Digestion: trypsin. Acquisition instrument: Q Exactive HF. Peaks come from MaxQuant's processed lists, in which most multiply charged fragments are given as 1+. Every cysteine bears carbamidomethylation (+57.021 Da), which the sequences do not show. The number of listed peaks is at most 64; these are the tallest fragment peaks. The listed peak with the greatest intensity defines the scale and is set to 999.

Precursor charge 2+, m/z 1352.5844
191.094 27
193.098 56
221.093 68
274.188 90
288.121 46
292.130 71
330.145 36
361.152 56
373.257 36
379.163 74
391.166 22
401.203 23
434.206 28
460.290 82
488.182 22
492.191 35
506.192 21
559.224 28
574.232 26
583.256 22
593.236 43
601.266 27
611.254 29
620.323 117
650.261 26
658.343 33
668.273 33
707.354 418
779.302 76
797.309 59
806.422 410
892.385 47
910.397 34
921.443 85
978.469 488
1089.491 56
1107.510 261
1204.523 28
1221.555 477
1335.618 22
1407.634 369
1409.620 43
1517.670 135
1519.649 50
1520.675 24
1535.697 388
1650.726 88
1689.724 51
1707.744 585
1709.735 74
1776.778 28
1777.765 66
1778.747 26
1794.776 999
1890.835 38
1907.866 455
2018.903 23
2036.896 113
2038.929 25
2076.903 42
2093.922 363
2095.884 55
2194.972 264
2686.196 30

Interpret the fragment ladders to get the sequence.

For the precursor at m/z 1352.5844 in charge state 2+, the neutral mass is 2703.154 Da.

From the C-terminus, the y series, with water plus one proton (19.018) as its origin:
y2 274.188: +255.170 = maybe R + V; order not shown
y3 373.257: +99.069 = V
y4 460.290: +87.033 = S
y5 620.323: +160.033 = C(+57.02)
y6 707.354: +87.031 = S
y7 806.422: +99.068 = V
y8 921.443: +115.021 = D
y9 978.469: +57.026 = G
y10 1107.510: +129.041 = E
y11 1221.555: +114.045 = N
y12 1407.634: +186.079 = W
y13 1535.697: +128.063 = Q
y14 1650.726: +115.029 = D
y15 1707.744: +57.018 = G
y16 1794.776: +87.032 = S
y17 1907.866: +113.090 = L/I
y18 2036.896: +129.030 = E
y19 2093.922: +57.026 = G
y20 2194.972: +101.050 = T
Spacing between the final y ion and MH+: 509.19 = an open gap

Series: b; read from: N-terminus; start: a proton (1.007):
b2 221.093: +220.086 = maybe G + Y; order not shown
b3 292.130: +71.037 = A
b4 379.163: +87.033 = S
b6 611.254: +232.091 = maybe M + T; order not shown
b7 668.273: +57.019 = G
b8 797.309: +129.036 = E
b9 910.397: +113.088 = L/I

Across the two ladders, b 379.163 to the complement of y 2194.972: 131.03 = M

Reading, N- to C-terminus: (220.086 Da)ASMTGELSGDQWNEGDVSCSV(255.170 Da) (unresolved stretches are given as masses). Each L may be isoleucine.

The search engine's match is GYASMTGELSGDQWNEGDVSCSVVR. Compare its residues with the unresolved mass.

The gap of 220.086 is GY, calculated 220.085.
The gap of 255.170 is VR, calculated 255.170.
Total: 2703.154 Da calculated, 2703.154 Da from the precursor.

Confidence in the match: confident, 99%
Ions assigned: {"y16+": 1794.78, "y15+": 1707.74, "y9+": 978.47, "y11+": 1221.56, "y17+": 1907.87, "y6+": 707.35, "y7+": 806.42, "y13+": 1535.70, "y12+": 1407.63, "y19+": 2093.92, "y20+": 2194.97, "y10+": 1107.51, "y5+": 620.32, "y18+": 2036.90, "y2+": 274.19, "y14+": 1650.73, "y8+": 921.44, "y4+": 460.29, "b8-H2O+": 779.30, "b4+": 379.16, "b3+": 292.13, "b2+": 221.09, "y16-NH3+": 1777.77, "b8+": 797.31, "b4-H2O+": 361.15, "a2+": 193.10, "y15-H2O+": 1689.72, "b9-H2O+": 892.39, "int TGE": 288.12, "b6-H2O+": 593.24, "y19-NH3+": 2076.90, "y17-NH3+": 1890.84, "y3+": 373.26, "b5-H2O+": 492.19, "b9+": 910.40, "b7+": 668.27, "b6+": 611.25, "y16-H2O+": 1776.78, "y11-NH3+": 1204.52, "b7-H2O+": 650.26, "y18-H2O+": 2018.90, "int TGEL": 401.20, "int ASMT": 391.17, "a6+": 583.26}